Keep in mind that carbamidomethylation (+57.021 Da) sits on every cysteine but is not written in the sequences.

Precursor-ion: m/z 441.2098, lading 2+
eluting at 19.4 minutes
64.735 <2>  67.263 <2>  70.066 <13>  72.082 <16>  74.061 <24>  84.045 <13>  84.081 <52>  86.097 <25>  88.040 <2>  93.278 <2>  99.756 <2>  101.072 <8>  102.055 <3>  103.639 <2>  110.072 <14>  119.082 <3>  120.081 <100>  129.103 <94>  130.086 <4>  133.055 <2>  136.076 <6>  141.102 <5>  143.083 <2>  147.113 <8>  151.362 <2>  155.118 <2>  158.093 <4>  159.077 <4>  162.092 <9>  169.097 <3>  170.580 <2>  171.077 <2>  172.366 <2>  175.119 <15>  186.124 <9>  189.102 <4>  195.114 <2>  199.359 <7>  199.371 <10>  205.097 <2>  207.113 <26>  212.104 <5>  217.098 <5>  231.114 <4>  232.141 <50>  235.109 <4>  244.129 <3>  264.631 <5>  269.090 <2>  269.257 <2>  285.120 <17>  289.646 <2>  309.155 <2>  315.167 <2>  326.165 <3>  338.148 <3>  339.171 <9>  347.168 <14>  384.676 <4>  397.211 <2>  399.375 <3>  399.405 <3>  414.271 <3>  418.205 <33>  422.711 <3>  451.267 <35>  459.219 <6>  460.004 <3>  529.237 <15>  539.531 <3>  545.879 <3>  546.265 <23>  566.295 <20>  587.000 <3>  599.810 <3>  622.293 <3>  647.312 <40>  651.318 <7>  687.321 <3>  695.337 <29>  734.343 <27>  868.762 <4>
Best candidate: FSTQADGR, probability 99%
Modified residues: none
Elemental formula: C36H56N12O14
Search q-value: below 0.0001
Neutral mass: 880.405 Da
Residues the ladder does not order: none
Annotated peaks:
120.081 imm(F)
232.141 y2
647.312 y6
418.205 y4
734.343 y7
207.113 a2
74.061 imm(T)
546.265 y5
175.119 y1
529.237 y5-17
347.168 y3
84.045 imm(Q-17)
101.072 imm(Q)
264.631 y5-18^2
217.098 b2-18
235.109 b2
158.093 y1-17
88.040 imm(D)

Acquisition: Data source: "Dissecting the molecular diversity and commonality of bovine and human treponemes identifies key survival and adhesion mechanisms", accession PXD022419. Conditions of this sample: organism: Treponema phagedenis; material: cell pellet. Digestion was done with trypsin. Instrument of acquisition: Q Exactive.